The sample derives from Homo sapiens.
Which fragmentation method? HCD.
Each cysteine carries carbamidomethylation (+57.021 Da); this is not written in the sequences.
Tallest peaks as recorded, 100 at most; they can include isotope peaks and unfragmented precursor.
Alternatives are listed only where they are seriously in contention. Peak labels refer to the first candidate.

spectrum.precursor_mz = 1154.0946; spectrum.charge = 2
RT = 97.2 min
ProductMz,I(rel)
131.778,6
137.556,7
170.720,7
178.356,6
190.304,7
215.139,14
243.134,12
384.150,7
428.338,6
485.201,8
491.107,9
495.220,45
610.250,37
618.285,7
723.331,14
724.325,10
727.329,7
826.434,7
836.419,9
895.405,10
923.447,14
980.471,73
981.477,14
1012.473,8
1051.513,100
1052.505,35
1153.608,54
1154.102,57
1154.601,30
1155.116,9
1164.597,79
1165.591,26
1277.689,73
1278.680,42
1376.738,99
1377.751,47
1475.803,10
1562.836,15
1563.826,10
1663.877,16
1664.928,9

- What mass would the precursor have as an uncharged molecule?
  Neutral mass = 2 × (m/z − 1.00728) = 2306.175 Da.

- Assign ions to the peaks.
  y(4) = 495.220; y(5) +D = 610.250; y(6) +L = 723.331; y(7) +L = 836.419; y(8) +S = 923.447; y(9) +G = 980.471; y(10) +A = 1051.513; y(11) +I = 1164.597; y(12) +I = 1277.689; y(13) +V = 1376.738; y(14) +V = 1475.803; y(15) +S = 1562.836; y(16) +T = 1663.877; b(2) +IE = 243.134; b(8)-H2O = 727.329; b(11)-H2O = 1012.473; a(2) = 215.139; y(9) iso1 = 981.477; y(11) iso1 = 1165.591; y(13) iso1 = 1377.751

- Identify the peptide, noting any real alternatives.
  {"IEAGDGTTSVVIIAGSLLDSCTK": "99%"}